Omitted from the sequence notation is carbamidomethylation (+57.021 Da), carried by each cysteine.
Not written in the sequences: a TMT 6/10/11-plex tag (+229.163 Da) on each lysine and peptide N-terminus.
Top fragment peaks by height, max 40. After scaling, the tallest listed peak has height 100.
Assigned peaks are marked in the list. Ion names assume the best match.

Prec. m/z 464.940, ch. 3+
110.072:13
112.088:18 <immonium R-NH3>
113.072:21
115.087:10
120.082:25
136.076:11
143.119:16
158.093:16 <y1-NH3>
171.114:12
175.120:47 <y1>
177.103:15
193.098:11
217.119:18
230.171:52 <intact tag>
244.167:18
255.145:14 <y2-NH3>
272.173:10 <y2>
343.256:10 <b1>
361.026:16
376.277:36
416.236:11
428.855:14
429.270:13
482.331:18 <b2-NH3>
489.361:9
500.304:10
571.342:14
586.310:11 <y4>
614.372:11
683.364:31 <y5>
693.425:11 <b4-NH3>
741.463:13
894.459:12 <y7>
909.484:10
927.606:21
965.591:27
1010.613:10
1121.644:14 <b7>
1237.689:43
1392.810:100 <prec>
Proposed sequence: IRPNPWQPR (99%)
Monoisotopic mass: 1391.7989 Da; Matched intensity: 46%; Bonds covered: 6 of 8; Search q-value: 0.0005; Protein match: ParB/RepB/Spo0J family partition protein (parB, Q7WWW7); Residues: 66-74; Species: Cupriavidus necator; Residues whose order the peaks leave open: P3-N4, W6-Q7

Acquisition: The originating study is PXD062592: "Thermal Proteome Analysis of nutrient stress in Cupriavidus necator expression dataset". The sample analysed here came from Cupriavidus necator H16. Sample conditions: strain: H16; material: cells. Enzyme: trypsin. Acquisition instrument: Q Exactive. Multiply charged fragments may be listed at their singly charged m/z, since the data were charge-deconvoluted.